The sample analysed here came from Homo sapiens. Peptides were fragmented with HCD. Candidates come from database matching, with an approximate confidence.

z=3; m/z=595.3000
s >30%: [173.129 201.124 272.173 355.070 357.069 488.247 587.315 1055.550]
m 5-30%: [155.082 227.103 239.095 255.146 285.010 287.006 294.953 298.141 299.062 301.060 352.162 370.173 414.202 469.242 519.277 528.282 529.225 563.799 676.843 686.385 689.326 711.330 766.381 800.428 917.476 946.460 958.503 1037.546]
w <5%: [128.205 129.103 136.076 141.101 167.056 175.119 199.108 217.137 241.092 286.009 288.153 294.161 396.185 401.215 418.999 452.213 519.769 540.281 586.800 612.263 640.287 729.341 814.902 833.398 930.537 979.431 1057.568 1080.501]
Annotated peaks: y1+ = 175.119, y2+ = 272.173, y3+ = 401.215, y4+ = 488.247, y5+ = 587.315, y5++ = 294.161, y6+ = 686.385, y7+ = 800.428, y9+ = 958.503, y10+ = 1055.550, y10++ = 528.282, y11++ = 563.799, y13++ = 676.843, b2+ = 201.124, b3+ = 288.153, b8+ = 729.341, y2-NH3+ = 255.146, y10-H2O+ = 1037.546, y10-H2O++ = 519.277, y10-NH3++ = 519.769, b5-H2O+ = 414.202, b8-H2O+ = 711.330, b12-H2O+ = 1080.501, a2+ = 173.129, PG internal = 155.082, PE-CO internal = 199.108, PE internal = 227.103, PEA internal = 298.141, PGTN internal = 370.173, PEAPG internal = 452.213, PGTNV internal = 469.242
Peptide: TVSGSPEAPGTNVVSEPR [confident, 99%]
Modifications: none
Elemental formula: C74H122N22O29
Share of listed intensity explained: 68%
Bonds covered: 13 of 17
From protein: UBX domain-containing protein 6 (UBXN6, Q9BZV1)
Location: 92-109
Measured neutral mass: 1782.878 Da